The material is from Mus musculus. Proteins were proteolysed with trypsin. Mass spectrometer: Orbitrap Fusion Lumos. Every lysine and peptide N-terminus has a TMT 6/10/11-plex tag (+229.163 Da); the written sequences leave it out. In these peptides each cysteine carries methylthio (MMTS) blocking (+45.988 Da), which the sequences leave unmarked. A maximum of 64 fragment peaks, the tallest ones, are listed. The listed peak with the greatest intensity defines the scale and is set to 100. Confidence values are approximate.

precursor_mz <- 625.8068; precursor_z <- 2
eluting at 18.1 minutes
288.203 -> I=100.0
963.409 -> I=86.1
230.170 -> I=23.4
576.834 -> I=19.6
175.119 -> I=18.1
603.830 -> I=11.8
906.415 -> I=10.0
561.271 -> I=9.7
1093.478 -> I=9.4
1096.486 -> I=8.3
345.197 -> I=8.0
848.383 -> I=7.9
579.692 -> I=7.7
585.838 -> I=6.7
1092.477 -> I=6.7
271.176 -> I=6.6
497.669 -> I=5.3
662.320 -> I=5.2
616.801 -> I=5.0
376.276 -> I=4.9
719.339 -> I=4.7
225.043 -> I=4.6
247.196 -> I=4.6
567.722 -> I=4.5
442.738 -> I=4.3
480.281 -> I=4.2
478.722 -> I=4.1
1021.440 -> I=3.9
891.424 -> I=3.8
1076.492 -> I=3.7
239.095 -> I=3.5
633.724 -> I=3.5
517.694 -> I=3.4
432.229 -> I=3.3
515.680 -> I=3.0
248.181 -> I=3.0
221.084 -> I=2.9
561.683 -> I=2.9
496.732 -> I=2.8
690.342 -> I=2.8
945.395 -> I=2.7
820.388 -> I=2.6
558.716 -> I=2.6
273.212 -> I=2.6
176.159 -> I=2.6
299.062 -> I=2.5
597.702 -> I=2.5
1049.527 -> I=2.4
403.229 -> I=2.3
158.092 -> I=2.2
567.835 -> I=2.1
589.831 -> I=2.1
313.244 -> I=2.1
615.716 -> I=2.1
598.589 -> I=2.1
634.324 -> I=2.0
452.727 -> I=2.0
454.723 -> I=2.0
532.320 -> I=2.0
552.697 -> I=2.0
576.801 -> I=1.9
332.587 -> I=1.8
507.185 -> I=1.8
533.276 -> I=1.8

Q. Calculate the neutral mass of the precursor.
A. With 1.00728 as the proton mass, (m/z − 1.00728) × 2 = 1249.599 Da.

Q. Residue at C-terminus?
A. Arginine (R).

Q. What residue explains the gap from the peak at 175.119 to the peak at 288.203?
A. The interval measures 113.084 and matches leucine or isoleucine (L/I), residue mass 113.084.

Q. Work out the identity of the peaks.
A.
* 175.119 = y1
* 288.203 = y2
* 403.229 = y3
* 690.342 = y6
* 906.415 = y8
* 345.197 = b1
* 432.229 = b2
* 561.271 = b3
* 662.320 = b4
* 719.339 = b5
* 848.383 = b6
* 963.409 = b7
* 1076.492 = b8
* 158.092 = y1-NH3
* 271.176 = y2-NH3
* 945.395 = b7-H2O
* 533.276 = a3
* 634.324 = a4
* 820.388 = a6
* 616.801 = p-H2O++
* 230.170 = intact tag

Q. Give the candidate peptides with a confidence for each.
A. DSETGEN[Deamidated]IR
Chance of being right: 0.99
Not ruled out: nothing close

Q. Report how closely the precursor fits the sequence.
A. The error is +0.1 ppm relative to the theoretical m/z of 625.8067.

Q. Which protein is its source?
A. Stress-70 protein, mitochondrial (Hspa9, P38647), residues 626 to 634.